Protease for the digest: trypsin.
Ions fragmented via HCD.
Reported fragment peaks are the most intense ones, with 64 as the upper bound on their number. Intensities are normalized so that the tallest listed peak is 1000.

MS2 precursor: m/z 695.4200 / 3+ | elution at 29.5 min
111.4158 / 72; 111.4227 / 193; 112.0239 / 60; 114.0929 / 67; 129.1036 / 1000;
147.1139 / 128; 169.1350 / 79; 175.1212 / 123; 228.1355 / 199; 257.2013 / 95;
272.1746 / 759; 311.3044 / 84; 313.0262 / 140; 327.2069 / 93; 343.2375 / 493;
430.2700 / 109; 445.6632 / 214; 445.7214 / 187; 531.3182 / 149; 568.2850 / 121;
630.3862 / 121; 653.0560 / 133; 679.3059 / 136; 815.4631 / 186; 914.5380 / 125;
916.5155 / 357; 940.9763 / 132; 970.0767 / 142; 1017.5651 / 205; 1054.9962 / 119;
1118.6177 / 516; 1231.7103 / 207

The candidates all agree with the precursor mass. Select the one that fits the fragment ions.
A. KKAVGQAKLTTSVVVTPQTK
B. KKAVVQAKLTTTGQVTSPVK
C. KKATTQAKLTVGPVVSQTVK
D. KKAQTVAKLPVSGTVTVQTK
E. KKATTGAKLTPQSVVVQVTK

Choice B, KKAVVQAKLTTTGQVTSPVK.

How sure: 90%
What each peak is:
mz,ion
147.1139,y1
343.2375,y3
430.2700,y4
531.3182,y5
630.3862,y6
815.4631,y8
916.5155,y9
1017.5651,y10
1118.6177,y11
1231.7103,y12
914.5380,y18^2+
257.2013,b2
129.1036,b2^2+
970.0767,y19-17^2+
228.1355,VQ internal
327.2069,VVQ internal